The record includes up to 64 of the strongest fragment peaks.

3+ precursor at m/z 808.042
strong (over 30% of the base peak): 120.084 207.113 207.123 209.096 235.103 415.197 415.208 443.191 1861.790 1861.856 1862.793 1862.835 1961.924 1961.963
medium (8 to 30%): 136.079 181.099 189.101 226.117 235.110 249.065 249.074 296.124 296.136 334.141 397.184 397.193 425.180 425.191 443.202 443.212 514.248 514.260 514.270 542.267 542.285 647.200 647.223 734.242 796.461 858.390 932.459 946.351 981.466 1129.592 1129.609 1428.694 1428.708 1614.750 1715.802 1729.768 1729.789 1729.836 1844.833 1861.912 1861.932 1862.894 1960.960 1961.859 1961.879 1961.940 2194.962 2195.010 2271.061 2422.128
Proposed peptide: EPSFVFADVIRKSPDSPDGEDD 90%
Modified residues: none | Elemental formula: C105H156N26O40 | Monoisotopic mass: 2421.0972 Da | Share of listed intensity explained: 33% | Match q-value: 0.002 | Observed mass: 2421.104 Da | Order taken from the database: E1-F4, A7-S13, P14-D15, P17-E20
Annotation: 120.084 = Imm-F, 209.096 = b2-H2O, 249.074 = y2, 296.124 = b3-H2O, 334.141 = int FAD, 443.191 = b4-H2O, 542.267 = b5-H2O, 647.223 = y6, 734.242 = y7, 858.390 = y16++, 946.351 = y9, 981.466 = y18++, 1715.802 = y16, 1844.833 = y17-H2O, 1862.835 = y17, 1961.924 = y18, 2271.061 = b21-H2O, 2422.128 = prec

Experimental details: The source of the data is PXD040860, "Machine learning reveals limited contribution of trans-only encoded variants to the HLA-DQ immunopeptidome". Organism(s): Homo sapiens. Experimental condition: run type: fraction series; strain: IHW09072; material: HLA-homozygous B lymphoblastoid cells; medium: RPMI with 15% fetal bovine serum and sodium pyruvate; extract: HLA-DQ-bound peptides (SPVL3 antibody affinity eluate); fraction: RP-HPLC fraction 23. These are peptides measured without any protease digest. The experiment used TripleTOF 5600 as its mass spectrometer.